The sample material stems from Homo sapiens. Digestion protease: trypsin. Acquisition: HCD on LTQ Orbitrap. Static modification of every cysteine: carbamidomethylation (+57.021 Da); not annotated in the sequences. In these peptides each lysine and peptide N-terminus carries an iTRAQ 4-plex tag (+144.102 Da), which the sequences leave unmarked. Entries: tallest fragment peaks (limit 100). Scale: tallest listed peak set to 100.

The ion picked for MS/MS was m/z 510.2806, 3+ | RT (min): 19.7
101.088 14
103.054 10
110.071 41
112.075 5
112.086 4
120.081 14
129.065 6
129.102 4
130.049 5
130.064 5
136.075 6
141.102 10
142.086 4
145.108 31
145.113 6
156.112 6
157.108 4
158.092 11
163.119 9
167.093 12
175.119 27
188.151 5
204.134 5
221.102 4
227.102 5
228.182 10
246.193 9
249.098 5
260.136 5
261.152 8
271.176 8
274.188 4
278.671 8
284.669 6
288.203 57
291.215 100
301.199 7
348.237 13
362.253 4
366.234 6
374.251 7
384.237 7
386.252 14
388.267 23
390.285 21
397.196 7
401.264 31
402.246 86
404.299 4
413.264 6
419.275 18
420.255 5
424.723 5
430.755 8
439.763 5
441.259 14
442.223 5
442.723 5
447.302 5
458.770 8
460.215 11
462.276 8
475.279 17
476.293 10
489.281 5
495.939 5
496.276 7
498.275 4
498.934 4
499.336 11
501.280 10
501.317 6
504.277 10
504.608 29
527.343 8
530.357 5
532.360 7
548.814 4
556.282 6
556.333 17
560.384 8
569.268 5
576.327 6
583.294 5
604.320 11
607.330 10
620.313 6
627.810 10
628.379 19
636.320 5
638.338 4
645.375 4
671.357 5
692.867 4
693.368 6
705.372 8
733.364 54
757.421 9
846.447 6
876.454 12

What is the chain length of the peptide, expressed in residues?
Length: 10 residues.

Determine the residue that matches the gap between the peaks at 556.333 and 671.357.
Gap 115.024: aspartate (D), residue mass 115.027.

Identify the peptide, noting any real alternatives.
1. LQLEETDHQK, probability 99%

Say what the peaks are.
291.215 → y1
402.246 → y2-17
110.071 → Imm-H
145.108 → cleaved tag
401.264 → y2-18
504.608 → p-17(3+)
628.379 → b4
419.275 → y2
556.333 → y3
386.252 → b2
499.336 → b3
504.277 → p-18(3+)
627.810 → y9-17(2+)
757.421 → b5
278.671 → y3(2+)
671.357 → y4
442.723 → y6-18(2+) M+1
442.223 → y6-18(2+)
636.320 → y9(2+)
274.188 → y1-17

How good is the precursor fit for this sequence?
The error is +4.1 ppm relative to the theoretical m/z of 510.2785.